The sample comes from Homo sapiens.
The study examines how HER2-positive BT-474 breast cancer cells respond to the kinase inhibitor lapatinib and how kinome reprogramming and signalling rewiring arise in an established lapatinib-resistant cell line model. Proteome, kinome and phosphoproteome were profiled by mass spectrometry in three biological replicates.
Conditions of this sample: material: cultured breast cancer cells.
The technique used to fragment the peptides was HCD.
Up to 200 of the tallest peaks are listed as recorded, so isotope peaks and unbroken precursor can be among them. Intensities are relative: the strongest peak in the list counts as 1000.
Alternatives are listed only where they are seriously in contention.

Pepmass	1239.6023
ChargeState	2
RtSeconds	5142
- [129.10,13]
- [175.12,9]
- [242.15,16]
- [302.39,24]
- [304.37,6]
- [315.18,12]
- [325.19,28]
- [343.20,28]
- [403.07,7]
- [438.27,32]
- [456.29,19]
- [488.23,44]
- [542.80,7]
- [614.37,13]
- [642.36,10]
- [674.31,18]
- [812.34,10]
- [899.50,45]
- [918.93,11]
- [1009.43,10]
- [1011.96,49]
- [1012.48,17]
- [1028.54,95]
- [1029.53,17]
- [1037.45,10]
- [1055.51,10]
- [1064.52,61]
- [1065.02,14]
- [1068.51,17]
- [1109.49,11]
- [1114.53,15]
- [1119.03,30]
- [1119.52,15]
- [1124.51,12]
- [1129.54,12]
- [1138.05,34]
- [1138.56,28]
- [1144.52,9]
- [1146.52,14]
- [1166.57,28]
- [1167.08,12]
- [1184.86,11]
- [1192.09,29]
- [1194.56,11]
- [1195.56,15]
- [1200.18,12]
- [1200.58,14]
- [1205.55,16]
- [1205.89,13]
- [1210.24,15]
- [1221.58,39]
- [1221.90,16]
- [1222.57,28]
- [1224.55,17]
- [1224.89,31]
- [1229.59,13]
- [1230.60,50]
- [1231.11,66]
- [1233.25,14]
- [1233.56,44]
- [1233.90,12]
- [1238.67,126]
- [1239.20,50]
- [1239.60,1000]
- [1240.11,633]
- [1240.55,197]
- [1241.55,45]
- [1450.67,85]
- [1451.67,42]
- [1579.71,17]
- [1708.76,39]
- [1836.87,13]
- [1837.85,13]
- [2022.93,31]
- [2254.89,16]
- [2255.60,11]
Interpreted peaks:
mz,ion
488.23,y4
674.31,y5 +W
1450.67,y12
1579.71,y13 +E
1708.76,y14 +E
1836.87,y15 +K
918.93,y15^2
2022.93,y16 +W
1011.96,y16^2
1068.51,y17^2 +I
1119.03,y18^2 +T
242.15,b2 +LQ
343.20,b3 +T
456.29,b4 +I
642.36,b5 +W
899.50,b7 +KE
1028.54,b8 +E
1064.52,b17^2
1138.05,b18^2 +F
1166.57,b19^2 +G
325.19,b3-H2O
438.27,b4-H2O
1055.51,b17-H2O^2
1129.54,b18-NH3^2
614.37,a5
1230.60,precursor-H2O^2
1239.60,precursor^2
315.18,internal-WK
1065.02,b17^2 M+1
1138.56,b18^2 M+1
1167.08,b19^2 M+1
1231.11,precursor-H2O^2 M+1
1240.11,precursor^2 M+1
1451.67,y12 M+1
Matches:
  LQTIWKEEPIPC[+57.0215]TAHWHFGQ: secure, 99%
Mods: carbamidomethylation on C12; Theoretical neutral mass: 2477.1950 Da; Explained intensity: 72%; Cleavages seen: 12 of 19; Species: Homo sapiens